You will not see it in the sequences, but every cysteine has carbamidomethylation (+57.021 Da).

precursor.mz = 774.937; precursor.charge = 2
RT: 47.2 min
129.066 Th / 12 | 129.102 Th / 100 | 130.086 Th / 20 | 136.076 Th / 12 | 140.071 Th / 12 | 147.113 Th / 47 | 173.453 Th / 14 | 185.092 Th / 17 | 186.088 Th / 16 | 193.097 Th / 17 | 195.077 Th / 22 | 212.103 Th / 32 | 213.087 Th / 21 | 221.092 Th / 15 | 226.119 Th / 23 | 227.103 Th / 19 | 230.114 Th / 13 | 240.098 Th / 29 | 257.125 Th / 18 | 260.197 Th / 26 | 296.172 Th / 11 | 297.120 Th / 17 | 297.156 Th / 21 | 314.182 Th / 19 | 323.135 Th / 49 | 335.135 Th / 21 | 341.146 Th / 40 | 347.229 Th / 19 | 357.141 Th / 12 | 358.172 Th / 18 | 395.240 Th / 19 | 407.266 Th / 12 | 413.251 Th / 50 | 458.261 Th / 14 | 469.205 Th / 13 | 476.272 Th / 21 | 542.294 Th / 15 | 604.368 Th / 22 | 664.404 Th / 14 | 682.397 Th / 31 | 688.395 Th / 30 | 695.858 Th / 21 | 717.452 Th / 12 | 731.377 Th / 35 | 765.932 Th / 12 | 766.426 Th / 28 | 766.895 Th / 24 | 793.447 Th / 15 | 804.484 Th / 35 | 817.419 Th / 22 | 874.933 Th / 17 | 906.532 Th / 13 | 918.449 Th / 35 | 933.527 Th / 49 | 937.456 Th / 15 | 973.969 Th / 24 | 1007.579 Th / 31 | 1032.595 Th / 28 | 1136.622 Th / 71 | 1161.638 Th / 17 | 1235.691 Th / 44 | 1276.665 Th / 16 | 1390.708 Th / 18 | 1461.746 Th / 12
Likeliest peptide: ANKVETLEKEFIK
Estimated probability: 99%
Modified residues: none; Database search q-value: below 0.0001; Neutral mass: 1547.859 Da; Order taken from the database: A1-N2, K9-E10
Interpreted peaks: 147.113 y(1), 260.197 y(2), 407.266 y(3), 664.404 y(5), 793.447 y(6), 906.532 y(7), 1007.579 y(8), 1136.622 y(9), 1235.691 y(10), 682.397 y(11)²⁺, 186.088 b(2), 314.182 b(3), 413.251 b(4), 542.294 b(5), 129.102 y(1)-H2O, 130.086 y(1)-NH3, 296.172 b(3)-H2O, 297.156 b(3)-NH3, 395.240 b(4)-H2O, 765.932 prec-H2O²⁺, 766.426 prec-NH3²⁺, 458.261 KVET internal
Likely interfering peptide: ETQQSDTAANDEVESLKESLK/3 at m/z 774.71, with 347.229 y(3), 476.272 y(4), 604.368 y(5), 717.452 y(6), 804.484 y(7), 933.527 y(8), 1032.595 y(9), 1161.638 y(10), 1276.665 y(11), 1390.708 y(12), 1461.746 y(13)

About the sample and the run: The study covers Sulfurospirillum multivorans and Sulfurospirillum cavolei NBRC 109482. Experimental condition: material: cells; extract: crude extract, short SDS gel cleanup. Peptides were produced with trypsin as the protease. The mass spectrometer used was Orbitrap Fusion, with HCD as the fragmentation method.